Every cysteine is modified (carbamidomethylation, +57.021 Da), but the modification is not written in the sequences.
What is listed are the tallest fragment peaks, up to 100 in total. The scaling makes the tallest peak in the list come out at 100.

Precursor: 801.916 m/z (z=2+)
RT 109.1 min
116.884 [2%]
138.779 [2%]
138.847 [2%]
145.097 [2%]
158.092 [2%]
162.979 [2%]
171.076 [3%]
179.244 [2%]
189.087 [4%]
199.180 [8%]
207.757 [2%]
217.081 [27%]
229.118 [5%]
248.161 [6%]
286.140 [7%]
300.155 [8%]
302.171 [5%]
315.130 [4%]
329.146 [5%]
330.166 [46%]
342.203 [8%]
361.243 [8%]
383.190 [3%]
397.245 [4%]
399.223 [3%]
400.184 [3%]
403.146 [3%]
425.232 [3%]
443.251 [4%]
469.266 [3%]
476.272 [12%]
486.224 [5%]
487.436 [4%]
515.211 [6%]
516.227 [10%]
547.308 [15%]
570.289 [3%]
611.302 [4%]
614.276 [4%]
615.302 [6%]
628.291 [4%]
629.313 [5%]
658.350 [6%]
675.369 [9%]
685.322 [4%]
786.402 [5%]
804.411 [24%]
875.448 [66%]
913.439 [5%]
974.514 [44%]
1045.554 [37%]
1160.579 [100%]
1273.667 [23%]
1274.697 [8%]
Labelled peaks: 189.087 a2, 217.081 b2, 229.118 DL internal, 248.161 y2, 286.140 N[Deamidated]AV internal, 300.155 IN[Deamidated]A internal, 302.171 a3, 315.130 QAD internal, 329.146 AEQ internal, 330.166 b3, 342.203 DLI internal, 361.243 y3, 399.223 IN[Deamidated]AV internal, 400.184 AEQA internal, 443.251 b4, 476.272 y4, 547.308 y5, 611.302 b6-H2O, 629.313 b6, 675.369 y6, 786.402 y7-H2O, 804.411 y7, 875.448 y8, 974.514 y9, 1045.554 y10, 1160.579 y11, 1273.667 y12
Top candidate: TDLIN[Deamidated]AVAEQADLTK, 99%
Explained intensity: 82% | Species: Staphylococcus aureus

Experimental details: Origin (species): Staphylococcus aureus. The digesting enzyme was trypsin. The spectra were recorded on Orbitrap Fusion Lumos.